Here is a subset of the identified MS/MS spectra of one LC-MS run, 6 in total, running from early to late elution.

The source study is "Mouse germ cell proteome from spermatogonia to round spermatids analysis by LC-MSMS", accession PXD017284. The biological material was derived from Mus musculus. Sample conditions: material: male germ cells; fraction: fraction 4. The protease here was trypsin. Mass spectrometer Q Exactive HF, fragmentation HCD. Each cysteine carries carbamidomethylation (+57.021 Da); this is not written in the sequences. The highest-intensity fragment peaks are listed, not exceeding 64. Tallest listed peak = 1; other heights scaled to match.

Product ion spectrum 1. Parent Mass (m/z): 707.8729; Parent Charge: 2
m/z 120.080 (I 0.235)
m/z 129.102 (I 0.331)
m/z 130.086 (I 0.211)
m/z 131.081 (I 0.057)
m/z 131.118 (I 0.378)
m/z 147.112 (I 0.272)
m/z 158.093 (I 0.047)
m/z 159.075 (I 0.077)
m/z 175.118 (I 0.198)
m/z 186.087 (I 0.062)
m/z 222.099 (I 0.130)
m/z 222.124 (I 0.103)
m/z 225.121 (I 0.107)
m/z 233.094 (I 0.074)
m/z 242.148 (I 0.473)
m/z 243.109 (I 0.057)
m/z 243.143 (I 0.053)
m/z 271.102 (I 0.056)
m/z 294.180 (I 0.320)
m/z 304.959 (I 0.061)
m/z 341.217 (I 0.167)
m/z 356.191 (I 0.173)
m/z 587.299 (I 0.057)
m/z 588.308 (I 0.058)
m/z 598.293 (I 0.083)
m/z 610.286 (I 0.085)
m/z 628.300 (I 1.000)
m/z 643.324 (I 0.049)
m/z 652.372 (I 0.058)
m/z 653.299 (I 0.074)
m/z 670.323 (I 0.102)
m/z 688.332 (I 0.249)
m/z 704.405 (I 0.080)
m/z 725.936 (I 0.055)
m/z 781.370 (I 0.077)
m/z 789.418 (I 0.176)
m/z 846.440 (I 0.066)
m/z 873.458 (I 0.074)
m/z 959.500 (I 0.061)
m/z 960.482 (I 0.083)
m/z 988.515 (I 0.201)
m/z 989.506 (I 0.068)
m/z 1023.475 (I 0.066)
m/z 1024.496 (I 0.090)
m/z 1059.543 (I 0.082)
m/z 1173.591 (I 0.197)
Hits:
1. LQNAAQHSGTLFK | 99%
Identified fragments:
m/z 120.080: Imm-F
m/z 129.102: y1-18
m/z 130.086: y1-17
m/z 147.112: y1
m/z 225.121: b2-17
m/z 242.148: b2
m/z 294.180: y2
m/z 356.191: b3
m/z 587.299: y11^2
m/z 789.418: y7
m/z 988.515: y9
m/z 1059.543: y10
m/z 1173.591: y11

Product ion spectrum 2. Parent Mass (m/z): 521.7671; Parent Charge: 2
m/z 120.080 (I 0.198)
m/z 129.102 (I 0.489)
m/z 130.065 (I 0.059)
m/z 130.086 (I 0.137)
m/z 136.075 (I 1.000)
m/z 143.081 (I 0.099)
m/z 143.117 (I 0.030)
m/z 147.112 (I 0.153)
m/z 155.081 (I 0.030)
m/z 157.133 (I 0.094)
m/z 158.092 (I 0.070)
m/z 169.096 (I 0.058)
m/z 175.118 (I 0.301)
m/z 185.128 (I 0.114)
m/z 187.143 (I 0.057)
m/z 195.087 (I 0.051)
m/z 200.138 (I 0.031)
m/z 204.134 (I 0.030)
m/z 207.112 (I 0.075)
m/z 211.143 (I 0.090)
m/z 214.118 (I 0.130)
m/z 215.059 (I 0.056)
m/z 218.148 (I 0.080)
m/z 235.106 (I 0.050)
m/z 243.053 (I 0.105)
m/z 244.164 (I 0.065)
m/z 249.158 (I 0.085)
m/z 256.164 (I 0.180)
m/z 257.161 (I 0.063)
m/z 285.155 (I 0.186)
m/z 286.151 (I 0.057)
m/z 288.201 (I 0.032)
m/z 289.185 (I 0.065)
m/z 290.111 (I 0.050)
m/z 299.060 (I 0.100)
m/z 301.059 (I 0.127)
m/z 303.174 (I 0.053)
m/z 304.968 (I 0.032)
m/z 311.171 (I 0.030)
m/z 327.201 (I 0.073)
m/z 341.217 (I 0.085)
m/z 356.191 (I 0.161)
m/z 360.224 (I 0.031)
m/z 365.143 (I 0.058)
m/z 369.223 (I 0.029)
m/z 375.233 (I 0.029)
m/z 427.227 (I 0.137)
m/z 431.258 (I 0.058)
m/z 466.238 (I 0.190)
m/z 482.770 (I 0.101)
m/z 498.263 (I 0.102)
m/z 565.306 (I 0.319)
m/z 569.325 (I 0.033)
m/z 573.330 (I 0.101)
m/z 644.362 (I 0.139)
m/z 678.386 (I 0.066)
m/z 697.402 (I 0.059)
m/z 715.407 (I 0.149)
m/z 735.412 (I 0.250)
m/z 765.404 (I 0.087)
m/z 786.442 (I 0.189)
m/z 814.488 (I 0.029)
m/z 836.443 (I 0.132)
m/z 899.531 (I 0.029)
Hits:
1. GSYGIVYAGR | 99%
Identified fragments:
m/z 136.075: Imm-Y
m/z 158.092: y1-17
m/z 175.118: y1
m/z 286.151: y3-17
m/z 290.111: b3-18
m/z 303.174: y3
m/z 365.143: b4
m/z 466.238: y4
m/z 565.306: y5
m/z 678.386: y6
m/z 735.412: y7

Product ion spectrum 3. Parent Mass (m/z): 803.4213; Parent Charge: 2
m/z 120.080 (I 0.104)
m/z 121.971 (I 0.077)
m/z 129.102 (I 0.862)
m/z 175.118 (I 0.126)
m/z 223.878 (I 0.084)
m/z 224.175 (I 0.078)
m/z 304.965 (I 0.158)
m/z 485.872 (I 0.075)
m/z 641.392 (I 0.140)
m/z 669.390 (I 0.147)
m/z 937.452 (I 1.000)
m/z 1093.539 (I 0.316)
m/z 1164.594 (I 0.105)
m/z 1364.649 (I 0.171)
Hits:
1. KIEAAGVPTTGQFMR | 90%
Identified fragments:
m/z 120.080: Imm-F
m/z 175.118: y1
m/z 224.175: b2-18
m/z 641.392: a7
m/z 669.390: b7
m/z 937.452: y8
m/z 1093.539: y10
m/z 1364.649: y13

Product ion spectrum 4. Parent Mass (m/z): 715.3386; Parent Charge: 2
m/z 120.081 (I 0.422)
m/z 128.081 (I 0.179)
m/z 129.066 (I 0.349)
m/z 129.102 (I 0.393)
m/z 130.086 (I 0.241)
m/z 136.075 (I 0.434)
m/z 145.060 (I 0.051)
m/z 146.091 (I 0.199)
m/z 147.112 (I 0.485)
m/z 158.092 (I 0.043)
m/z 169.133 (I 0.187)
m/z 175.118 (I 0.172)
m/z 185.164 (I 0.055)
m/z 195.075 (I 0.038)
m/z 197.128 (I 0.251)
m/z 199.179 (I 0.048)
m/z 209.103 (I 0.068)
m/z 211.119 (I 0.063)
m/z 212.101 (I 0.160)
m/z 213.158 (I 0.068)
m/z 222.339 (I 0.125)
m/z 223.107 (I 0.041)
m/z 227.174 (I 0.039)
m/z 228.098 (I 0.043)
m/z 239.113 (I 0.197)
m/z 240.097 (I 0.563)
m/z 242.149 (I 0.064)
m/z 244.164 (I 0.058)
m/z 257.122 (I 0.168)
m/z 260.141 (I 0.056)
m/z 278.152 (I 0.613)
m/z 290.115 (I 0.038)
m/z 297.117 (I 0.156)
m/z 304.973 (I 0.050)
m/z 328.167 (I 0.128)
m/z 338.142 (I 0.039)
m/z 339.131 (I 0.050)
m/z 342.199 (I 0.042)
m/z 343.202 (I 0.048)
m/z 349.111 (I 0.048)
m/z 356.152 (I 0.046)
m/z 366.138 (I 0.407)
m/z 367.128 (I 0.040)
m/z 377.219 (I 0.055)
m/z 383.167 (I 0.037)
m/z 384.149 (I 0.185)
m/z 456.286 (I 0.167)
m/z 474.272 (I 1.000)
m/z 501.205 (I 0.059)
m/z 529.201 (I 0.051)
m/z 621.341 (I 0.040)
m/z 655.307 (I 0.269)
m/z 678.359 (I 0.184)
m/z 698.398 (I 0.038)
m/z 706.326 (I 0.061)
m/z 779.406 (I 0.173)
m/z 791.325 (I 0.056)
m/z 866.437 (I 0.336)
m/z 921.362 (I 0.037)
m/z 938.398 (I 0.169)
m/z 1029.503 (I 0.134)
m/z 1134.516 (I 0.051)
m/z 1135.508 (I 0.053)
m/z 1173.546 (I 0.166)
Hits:
1. QQGSYSTGFPVMK | 99%
Identified fragments:
m/z 120.081: Imm-F
m/z 129.102: y1-18
m/z 130.086: y1-17
m/z 136.075: Imm-Y
m/z 145.060: GS internal
m/z 147.112: y1
m/z 169.133: PV-28 internal
m/z 197.128: PV internal
m/z 239.113: b2-18
m/z 240.097: b2-17
m/z 257.122: b2
m/z 260.141: y2-18
m/z 278.152: y2
m/z 297.117: b3-17
m/z 328.167: PVM internal
m/z 377.219: y3
m/z 383.167: b4-18
m/z 384.149: b4-17
m/z 474.272: y4
m/z 621.341: y5
m/z 678.359: y6
m/z 706.326: precursor-18^2
m/z 779.406: y7
m/z 791.325: b8-18
m/z 866.437: y8
m/z 938.398: b9-18
m/z 1029.503: y9
m/z 1134.516: b11-18
m/z 1135.508: b11-17
m/z 1173.546: y11

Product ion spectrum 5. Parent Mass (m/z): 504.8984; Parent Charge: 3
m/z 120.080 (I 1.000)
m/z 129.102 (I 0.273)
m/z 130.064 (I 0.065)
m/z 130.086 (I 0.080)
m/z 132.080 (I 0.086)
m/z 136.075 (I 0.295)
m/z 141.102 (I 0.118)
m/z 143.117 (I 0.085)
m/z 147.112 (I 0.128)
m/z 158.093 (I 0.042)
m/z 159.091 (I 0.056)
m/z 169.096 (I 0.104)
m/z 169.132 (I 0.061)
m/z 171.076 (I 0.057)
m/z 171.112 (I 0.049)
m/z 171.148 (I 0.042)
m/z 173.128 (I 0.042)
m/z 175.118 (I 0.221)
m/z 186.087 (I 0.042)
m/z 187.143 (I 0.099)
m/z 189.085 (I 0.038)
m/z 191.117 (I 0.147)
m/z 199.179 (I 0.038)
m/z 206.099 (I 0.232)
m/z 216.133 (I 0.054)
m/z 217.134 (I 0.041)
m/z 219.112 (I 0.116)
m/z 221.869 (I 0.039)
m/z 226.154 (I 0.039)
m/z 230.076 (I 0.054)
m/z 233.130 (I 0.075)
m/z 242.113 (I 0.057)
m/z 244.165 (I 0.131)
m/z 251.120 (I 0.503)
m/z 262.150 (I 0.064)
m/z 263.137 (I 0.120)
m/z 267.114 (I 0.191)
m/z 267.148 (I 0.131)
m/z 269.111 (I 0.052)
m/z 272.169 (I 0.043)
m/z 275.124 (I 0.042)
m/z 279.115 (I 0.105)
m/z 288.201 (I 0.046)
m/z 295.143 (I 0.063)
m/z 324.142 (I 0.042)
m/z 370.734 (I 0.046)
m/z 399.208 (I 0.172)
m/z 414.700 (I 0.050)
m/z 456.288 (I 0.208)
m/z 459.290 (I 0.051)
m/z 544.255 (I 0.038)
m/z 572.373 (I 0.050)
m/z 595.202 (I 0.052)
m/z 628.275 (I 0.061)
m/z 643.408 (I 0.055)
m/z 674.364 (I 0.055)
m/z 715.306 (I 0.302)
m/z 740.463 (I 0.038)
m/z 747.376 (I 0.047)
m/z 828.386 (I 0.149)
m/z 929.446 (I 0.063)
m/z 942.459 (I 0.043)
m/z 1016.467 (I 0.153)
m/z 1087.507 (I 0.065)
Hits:
1. MFFASTLSNDHSR | 99%
Identified fragments:
m/z 120.080: Imm-F
m/z 158.093: y1-17
m/z 171.076: ST-18 internal
m/z 175.118: y1
m/z 189.085: ST internal
m/z 191.117: FA-28 internal
m/z 219.112: FA internal
m/z 230.076: ND internal
m/z 251.120: a2
m/z 262.150: y2
m/z 267.148: FF-28 internal
m/z 279.115: b2
m/z 295.143: FF internal
m/z 399.208: y3
m/z 414.700: y7^2
m/z 544.255: y10^2
m/z 628.275: y5
m/z 715.306: y6
m/z 828.386: y7
m/z 929.446: y8
m/z 1016.467: y9
m/z 1087.507: y10

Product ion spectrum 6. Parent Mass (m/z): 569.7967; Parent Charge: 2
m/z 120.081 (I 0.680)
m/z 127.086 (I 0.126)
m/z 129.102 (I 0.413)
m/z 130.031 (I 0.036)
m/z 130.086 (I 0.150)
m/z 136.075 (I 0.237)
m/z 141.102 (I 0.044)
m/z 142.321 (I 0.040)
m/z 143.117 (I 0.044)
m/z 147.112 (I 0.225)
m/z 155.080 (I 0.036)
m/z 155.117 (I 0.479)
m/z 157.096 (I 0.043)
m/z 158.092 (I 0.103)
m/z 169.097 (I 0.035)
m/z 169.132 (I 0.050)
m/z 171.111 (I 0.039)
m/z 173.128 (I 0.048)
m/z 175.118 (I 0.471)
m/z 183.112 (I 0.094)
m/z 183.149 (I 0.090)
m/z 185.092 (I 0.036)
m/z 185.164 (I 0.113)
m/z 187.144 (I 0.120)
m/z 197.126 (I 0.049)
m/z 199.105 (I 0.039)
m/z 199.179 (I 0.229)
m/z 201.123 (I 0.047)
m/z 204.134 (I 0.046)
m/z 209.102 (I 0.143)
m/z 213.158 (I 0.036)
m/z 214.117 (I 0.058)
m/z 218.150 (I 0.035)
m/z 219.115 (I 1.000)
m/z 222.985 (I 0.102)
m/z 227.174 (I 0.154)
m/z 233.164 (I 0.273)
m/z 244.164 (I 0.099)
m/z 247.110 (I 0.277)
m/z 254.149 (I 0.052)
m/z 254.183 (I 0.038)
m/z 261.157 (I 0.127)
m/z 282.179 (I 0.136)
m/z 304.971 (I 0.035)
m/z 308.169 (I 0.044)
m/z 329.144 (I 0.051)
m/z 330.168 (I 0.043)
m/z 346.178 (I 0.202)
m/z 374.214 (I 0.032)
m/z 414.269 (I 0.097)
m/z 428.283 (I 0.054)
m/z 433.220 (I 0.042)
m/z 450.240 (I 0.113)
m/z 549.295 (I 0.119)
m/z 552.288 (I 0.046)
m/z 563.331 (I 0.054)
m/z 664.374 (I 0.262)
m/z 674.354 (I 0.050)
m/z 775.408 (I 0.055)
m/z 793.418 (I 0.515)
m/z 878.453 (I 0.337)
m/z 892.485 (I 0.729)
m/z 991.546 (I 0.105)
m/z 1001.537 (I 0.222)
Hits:
1. M(ox)VVETLFQR | 99%
Identified fragments:
m/z 120.081: Imm-F
m/z 158.092: y1-17
m/z 175.118: y1
m/z 183.112: b2-64
m/z 219.115: a2
m/z 233.164: LF-28 internal
m/z 247.110: b2
m/z 261.157: LF internal
m/z 282.179: b3-64
m/z 346.178: b3
m/z 433.220: y3-17
m/z 450.240: y3
m/z 563.331: y4
m/z 664.374: y5
m/z 775.408: y6-18
m/z 793.418: y6
m/z 892.485: y7
m/z 991.546: y8